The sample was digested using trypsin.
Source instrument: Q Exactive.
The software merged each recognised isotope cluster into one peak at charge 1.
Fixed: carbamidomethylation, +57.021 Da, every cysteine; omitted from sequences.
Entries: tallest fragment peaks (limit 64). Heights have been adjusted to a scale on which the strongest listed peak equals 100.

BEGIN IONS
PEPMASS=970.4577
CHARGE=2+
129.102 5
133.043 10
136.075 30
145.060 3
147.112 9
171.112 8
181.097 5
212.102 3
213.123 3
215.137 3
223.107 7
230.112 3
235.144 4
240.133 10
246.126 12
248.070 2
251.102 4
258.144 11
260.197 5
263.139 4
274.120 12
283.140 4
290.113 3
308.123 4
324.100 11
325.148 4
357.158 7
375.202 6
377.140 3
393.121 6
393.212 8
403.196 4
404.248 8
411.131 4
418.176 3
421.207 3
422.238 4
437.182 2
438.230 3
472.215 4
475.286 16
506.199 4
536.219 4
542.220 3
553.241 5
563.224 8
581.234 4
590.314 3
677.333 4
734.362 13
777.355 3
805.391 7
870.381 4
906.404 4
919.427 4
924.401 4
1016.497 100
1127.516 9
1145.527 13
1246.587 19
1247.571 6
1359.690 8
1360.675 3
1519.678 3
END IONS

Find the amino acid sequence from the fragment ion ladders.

Since the precursor at m/z 970.4577 has charge 2+, its neutral mass is 1938.901 Da.

Stepping through the y ions from the C-terminus, beginning from water plus a proton (19.018):
y1 147.112: +128.094 = K
y2 260.197: +113.085 = L/I
y4 404.248: +144.051 = a gap that could be G + S
y5 475.286: +71.038 = A
y6 590.314: +115.028 = D
y7 677.333: +87.019 = S
y8 734.362: +57.029 = G
y9 805.391: +71.029 = A
y11 1016.497: +211.106 = a gap that could be N + P
y12 1145.527: +129.030 = E
y13 1246.587: +101.060 = T
y14 1359.690: +113.103 = L/I
From the final y ion to the whole peptide (MH+): 580.22 = an unassigned stretch

The b ions, taken from the N-terminus, build up from a proton (1.007):
b2 171.112: +170.105 = a gap that could be A + V, or G + L/I
b3 258.144: +87.032 = S
b4 421.207: +163.063 = Y
b5 581.234: +160.027 = C(+57.02)
b 924.401: +343.167 = an unassigned stretch

These steps get as far as [gap 170.105]SYCLTE[gap 211.106]AGSDA[gap 144.051]LK, leaving the gaps open. Any L could be I.

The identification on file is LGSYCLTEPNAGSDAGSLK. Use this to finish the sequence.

LG accounts for the 170.105 gap (calc. 170.106).
PN accounts for the 211.106 gap (calc. 211.096).
GS accounts for the 144.051 gap (calc. 144.053).
Peptide mass: 1938.899 Da (calculated).

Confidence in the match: 99%
Assigned peaks:
1016.50 → y11
136.08 → Imm-Y
1246.59 → y13
475.29 → y5
734.36 → y8
1145.53 → y12
274.12 → internal CL
246.13 → internal CL-CO
324.10 → internal YC
258.14 → b3
133.04 → Imm-C(cam)
240.13 → b3-H2O
1127.52 → y12-H2O
147.11 → y1
1359.69 → y14
171.11 → b2
393.21 → a4
404.25 → y4
563.22 → b5-H2O
223.11 → internal SY-CO
805.39 → y9
393.12 → internal SYC-H2O
129.10 → y1-H2O
553.24 → a5
260.20 → y2
677.33 → y7
581.23 → b5
283.14 → internal PNA
411.13 → internal SYC
403.20 → b4-H2O
906.40 → b8-H2O
308.12 → internal GSY
924.40 → b8
251.10 → internal SY
542.22 → internal PNAGSD
290.11 → internal GSY-H2O
212.10 → internal PN
421.21 → b4
1519.68 → y15
215.14 → internal LT
777.36 → b7-H2O
590.31 → y6
145.06 → internal GS
437.18 → internal YCL